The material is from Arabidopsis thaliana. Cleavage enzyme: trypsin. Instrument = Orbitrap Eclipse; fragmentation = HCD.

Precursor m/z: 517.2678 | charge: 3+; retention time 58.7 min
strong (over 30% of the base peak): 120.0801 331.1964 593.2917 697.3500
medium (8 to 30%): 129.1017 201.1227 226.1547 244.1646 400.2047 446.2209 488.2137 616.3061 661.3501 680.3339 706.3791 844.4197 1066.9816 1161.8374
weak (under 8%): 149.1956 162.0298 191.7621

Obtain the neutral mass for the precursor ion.
1548.782 Da, found by subtracting 1.00728 from the m/z and multiplying the difference by 3.

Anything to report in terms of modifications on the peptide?
None to report.

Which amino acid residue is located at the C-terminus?
K = lysine.

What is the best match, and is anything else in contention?
DLKPENFLFDSPK
Estimated confidence: very high

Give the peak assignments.
120.0801	Imm-F
129.1017	y1-H2O+
201.1227	a2+
226.1547	y2-H2O+
244.1646	y2+
331.1964	y3+
446.2209	y4+
488.2137	int(PENF)
593.2917	y5+
661.3501	y11++
697.3500	b6+
706.3791	y6+
844.4197	b7+

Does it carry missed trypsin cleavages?
No, none.